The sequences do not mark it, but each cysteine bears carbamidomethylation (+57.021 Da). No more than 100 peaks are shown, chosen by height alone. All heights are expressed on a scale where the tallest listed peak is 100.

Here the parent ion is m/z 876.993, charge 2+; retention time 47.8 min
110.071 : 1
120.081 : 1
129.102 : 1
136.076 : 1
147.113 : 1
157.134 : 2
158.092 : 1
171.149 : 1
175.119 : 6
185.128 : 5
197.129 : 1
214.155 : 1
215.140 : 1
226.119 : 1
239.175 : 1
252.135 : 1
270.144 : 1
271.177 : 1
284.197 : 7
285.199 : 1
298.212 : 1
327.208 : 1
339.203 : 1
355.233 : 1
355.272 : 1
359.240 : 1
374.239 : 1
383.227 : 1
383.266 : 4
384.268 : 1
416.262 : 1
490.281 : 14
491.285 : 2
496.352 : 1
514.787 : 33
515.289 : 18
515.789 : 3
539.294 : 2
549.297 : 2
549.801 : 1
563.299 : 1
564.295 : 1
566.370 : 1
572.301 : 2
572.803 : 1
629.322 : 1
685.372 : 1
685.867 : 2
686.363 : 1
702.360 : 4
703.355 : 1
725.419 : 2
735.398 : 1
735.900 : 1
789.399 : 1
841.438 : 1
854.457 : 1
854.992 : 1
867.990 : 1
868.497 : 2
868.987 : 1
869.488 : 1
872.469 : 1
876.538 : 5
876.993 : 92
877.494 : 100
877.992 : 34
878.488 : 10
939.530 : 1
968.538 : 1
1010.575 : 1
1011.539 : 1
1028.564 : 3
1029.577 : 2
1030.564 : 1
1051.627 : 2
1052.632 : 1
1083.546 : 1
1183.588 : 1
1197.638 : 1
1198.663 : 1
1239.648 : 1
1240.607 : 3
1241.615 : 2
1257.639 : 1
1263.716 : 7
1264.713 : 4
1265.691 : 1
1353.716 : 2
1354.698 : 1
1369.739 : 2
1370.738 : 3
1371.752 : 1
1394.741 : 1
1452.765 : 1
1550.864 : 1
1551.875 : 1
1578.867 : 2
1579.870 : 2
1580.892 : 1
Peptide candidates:
  ALVVIGGDGLRPDMALR (prob. 99%)
PTMs: none
Formula: C76H133N23O22S
Calculated monoisotopic mass: 1751.9716 Da
Intensity explained: 89%
From protein: Kelch-like protein 33 (KLHL33, A6NCF5)
Position in protein: 210-226
Species: Homo sapiens
Fragment matches:
157.134,a2
158.092,y1-NH3
175.119,y1
185.128,b2
271.177,y2-NH3
284.197,b3
285.199,b3 isotope
355.272,a4
359.240,y3
383.266,b4
384.268,b4 isotope
490.281,y4
491.285,y4 isotope
496.352,b5
514.787,y9 2+
515.289,y9 2+ isotope
515.789,y9 2+ 2nd isotope
563.299,y10-H2O 2+
572.301,y10 2+
572.803,y10 2+ isotope
629.322,y12 2+
685.867,y13 2+
686.363,y13 2+ isotope
702.360,y6
725.419,b8
735.398,y14 2+
735.900,y14 2+ isotope
841.438,y7-NH3
867.990,precursor-H2O 2+
868.497,precursor-H2O 2+ isotope
876.993,precursor 2+
877.494,precursor 2+ isotope
877.992,precursor 2+ 2nd isotope
878.488,precursor 2+ 3rd isotope
1011.539,y9-NH3
1028.564,y9
1051.627,b11
1052.632,b11 isotope
1183.588,y11-NH3
1240.607,y12-NH3
1241.615,y12-NH3 isotope
1257.639,y12
1263.716,b13
1264.713,b13 isotope
1394.741,b14
1452.765,y14-NH3
1550.864,a16
1551.875,a16 isotope
1578.867,b16
1579.870,b16 isotope

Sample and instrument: The sample under study is from Homo sapiens. Protease used: trypsin. Fragmentation type: HCD.